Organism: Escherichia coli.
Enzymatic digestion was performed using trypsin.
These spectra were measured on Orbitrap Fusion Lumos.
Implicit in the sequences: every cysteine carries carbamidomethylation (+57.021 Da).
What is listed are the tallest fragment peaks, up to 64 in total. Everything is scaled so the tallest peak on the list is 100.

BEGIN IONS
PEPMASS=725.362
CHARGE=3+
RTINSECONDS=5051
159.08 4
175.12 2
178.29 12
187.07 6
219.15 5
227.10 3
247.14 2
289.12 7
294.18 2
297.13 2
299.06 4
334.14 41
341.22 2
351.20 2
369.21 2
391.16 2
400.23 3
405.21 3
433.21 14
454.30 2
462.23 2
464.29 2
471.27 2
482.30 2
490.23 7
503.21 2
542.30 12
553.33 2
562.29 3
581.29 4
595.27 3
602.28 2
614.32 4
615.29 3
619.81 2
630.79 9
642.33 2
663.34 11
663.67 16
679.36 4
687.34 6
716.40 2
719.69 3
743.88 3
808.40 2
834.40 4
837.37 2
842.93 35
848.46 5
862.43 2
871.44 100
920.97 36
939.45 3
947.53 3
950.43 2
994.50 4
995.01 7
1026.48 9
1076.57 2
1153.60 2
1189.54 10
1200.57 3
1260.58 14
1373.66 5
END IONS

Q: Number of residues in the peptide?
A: A total of 21 residues.

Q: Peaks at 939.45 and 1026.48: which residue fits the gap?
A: Observed difference: 87.03. Matching residue: serine (S). Residue mass: 87.03.

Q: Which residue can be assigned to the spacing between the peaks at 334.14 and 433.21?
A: It works out to 99.07, which fits valine (V) (residue mass 99.07).

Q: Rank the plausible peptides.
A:
  DAFVGPTLIAYSMEHPGAAAR | 0.99

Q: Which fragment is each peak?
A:
- y1, 175.12
- y6, 542.30
- y7, 679.36
- y8, 808.40
- y9, 939.45
- y10, 1026.48
- y11, 1189.54
- y11^2+, 595.27
- y12, 1260.58
- y12^2+, 630.79
- y13, 1373.66
- y13^2+, 687.34
- y14^2+, 743.88
- y16^2+, 842.93
- y17^2+, 871.44
- y18^2+, 920.97
- y18^3+, 614.32
- y19^2+, 994.50
- y19^3+, 663.34
- b2, 187.07
- b3, 334.14
- b4, 433.21
- b5, 490.23
- y17-H2O^2+, 862.43
- a2, 159.08
- a4, 405.21
- a5, 462.23
- precursor-NH3^3+, 719.69
- int FV-CO, 219.15
- int FV, 247.14
- int GPTL, 369.21
- y19^3+ M+1, 663.67
- y19^2+ M+1, 995.01